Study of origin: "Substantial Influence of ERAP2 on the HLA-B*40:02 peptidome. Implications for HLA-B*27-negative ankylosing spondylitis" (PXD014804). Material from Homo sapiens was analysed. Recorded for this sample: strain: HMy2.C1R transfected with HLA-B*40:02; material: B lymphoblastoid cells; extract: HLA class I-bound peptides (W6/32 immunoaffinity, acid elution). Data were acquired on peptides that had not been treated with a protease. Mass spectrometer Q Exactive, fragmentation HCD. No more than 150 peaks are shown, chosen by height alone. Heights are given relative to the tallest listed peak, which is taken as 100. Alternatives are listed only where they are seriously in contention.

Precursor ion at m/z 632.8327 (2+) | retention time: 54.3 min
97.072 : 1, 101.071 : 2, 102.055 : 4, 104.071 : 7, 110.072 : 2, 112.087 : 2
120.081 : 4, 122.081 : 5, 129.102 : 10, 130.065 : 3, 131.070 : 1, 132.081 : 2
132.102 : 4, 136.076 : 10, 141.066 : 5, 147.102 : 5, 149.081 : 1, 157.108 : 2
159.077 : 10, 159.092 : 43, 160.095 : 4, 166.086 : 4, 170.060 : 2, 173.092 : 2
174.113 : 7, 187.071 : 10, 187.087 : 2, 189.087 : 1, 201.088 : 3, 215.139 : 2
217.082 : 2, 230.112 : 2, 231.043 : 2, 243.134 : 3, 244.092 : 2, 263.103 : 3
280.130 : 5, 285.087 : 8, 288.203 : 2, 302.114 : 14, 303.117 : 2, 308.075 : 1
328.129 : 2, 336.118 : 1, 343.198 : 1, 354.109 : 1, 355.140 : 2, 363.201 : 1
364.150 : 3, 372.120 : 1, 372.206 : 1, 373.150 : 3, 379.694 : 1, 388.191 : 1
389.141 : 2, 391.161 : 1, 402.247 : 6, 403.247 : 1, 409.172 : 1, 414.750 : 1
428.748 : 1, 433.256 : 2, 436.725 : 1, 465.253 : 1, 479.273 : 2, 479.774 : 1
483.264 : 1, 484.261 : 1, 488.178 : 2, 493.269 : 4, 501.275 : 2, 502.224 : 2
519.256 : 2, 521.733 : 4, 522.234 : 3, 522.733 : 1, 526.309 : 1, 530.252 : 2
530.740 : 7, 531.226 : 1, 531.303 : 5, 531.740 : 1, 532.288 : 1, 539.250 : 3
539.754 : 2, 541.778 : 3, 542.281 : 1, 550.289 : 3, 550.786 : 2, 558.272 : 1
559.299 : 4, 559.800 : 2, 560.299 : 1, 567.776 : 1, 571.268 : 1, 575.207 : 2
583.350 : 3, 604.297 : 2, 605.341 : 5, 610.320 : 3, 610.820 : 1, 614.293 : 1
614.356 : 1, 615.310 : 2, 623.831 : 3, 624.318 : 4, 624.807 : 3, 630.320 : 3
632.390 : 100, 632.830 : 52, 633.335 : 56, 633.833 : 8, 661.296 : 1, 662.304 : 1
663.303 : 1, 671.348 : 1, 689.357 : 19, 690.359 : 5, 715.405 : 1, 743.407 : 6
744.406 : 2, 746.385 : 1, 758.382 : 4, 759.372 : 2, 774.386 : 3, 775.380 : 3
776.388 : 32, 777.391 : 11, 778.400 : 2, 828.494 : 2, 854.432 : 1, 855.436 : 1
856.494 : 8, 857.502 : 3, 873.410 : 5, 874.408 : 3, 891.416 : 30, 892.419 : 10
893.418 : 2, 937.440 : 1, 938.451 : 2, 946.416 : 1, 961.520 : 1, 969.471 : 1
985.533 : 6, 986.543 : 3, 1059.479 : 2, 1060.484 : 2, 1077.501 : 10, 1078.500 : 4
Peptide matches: {"RESEKIIENF": "90%"}
Molecular formula: C55H89N15O19; Calculated monoisotopic mass: 1263.6459 Da; Mass error: +3.9 ppm; Protein: Serine protease FAM111A (FAM111A, Q96PZ2); Organism: Homo sapiens; Observed mass: 1263.651 Da; Residues whose order the peaks leave open: R1-E4
Marked peaks: immonium E (102.06), immonium R-NH3 (112.09), immonium F (120.08), y1 (166.09), y2-NH3 (263.10), y2 (280.13), b6-H2O++ (363.20), b6++ (372.21), y3-H2O (391.16), y3 (409.17), b7++ (428.75), b8-H2O++ (484.26), b8++ (493.27), b4 (502.22), b9-NH3++ (541.78), b9-NH3++ isotope (542.28), b9++ (550.29), b9++ isotope (550.79), parent-H2O++ (623.83), parent-NH3++ (624.32), b5 (630.32), parent++ (632.83), parent++ isotope (633.34), parent++ 2nd isotope (633.83), a6 (715.41), b6 (743.41), b6 isotope (744.41), a7 (828.49), b7 (856.49), b7 isotope (857.50), b8 (985.53), b8 isotope (986.54)
Another precursor seems to contribute: GEWDSGTENRL, charge 2, m/z 632.29; its peaks: y1 (132.10), b2 (187.07), y2 (288.20), b3 (373.15), y3 (402.25), b4 (488.18), b5 (575.21), y6 (689.36), y7 (776.39), y8 (891.42), y9 (1077.50)